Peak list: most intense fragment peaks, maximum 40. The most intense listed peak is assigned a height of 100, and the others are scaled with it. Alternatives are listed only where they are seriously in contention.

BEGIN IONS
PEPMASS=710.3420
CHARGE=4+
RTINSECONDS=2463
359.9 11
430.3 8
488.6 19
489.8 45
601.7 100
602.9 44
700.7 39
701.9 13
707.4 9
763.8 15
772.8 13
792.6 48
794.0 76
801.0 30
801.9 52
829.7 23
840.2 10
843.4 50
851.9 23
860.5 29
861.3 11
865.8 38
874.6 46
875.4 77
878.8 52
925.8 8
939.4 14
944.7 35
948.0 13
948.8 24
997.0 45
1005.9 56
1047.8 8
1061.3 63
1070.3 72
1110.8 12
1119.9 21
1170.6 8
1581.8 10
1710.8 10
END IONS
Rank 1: QYHPEANPGPHDSLGFFDEVLELAR
Estimated confidence: 90%
Precursor mass error: -0.7 ppm | Bonds covered: 7 of 24 | Order not fixed by the main ion series: Q1-L14, E22-R25
Interpreted peaks:
488.6 → y4
601.7 → y5
700.7 → y6
829.7 → y7
944.7 → y8
772.8 → b14^2+
801.0 → b15^2+
948.0 → b17^2+
1005.9 → b18^2+
1070.3 → b19^2+
1119.9 → b20^2+
1047.8 → y19-H2O^2+
763.8 → b14-H2O^2+
939.4 → b17-H2O^2+
1061.3 → b19-H2O^2+
1110.8 → b20-H2O^2+
874.6 → b16^2+ or y15^2+
602.9 → y5 M+1
701.9 → y6 M+1

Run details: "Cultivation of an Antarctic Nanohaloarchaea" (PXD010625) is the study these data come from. Experimental condition: run type: fraction series; organism: Candidatus Nanohaloarchaeum antarcticus with Halorubrum lacusprofundi (enrichment co-culture); material: cells (whole cell protein extract); extract: SDS-PAGE gel slice, in-gel trypsin digest; fraction: gel slice 52-95 kDa. Proteins were proteolysed with trypsin. The instrument in this experiment was Orbitrap Fusion Lumos. Fragment masses are of low resolution, good to about 0.5 m/z.